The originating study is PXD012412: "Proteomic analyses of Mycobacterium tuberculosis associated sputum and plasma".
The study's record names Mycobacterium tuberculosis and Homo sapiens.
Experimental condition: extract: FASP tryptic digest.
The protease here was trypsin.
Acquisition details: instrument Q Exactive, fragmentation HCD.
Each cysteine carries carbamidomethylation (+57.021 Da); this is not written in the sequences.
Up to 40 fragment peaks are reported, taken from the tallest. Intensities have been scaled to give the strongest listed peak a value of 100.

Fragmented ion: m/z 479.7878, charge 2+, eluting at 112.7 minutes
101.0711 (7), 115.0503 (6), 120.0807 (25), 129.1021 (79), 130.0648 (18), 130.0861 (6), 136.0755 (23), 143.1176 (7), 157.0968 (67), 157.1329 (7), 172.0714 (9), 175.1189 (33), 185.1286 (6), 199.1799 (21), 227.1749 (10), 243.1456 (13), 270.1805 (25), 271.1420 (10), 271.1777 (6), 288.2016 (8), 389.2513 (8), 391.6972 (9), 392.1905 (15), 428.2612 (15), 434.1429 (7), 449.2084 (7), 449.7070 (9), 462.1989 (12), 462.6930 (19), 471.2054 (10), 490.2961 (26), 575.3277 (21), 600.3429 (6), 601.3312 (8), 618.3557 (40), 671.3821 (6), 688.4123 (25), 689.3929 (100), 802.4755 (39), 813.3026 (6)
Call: [+43.0058]-LLAQTTLR
Confidence: high
Modified residues: carbamylation on the N-terminus
Molecular formula: C41H75N13O13
Precursor mass error: +0.3 ppm
Share of listed intensity explained: 60%
Bonds covered: 7 of 7
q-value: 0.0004
Measured neutral mass: 957.561 Da
Peaks accounted for:
175.1189 → y_1
288.2016 → y_2
389.2513 → y_3
490.2961 → y_4
618.3557 → y_5
689.3929 → y_6
802.4755 → y_7
157.0968 → b_1
270.1805 → b_2
271.1777 → y_2-NH3
600.3429 → y_5-H2O
601.3312 → y_5-NH3
129.1021 → a_1
157.1329 → int(LA-CO)
185.1286 → int(LA)
101.0711 → imm(Q)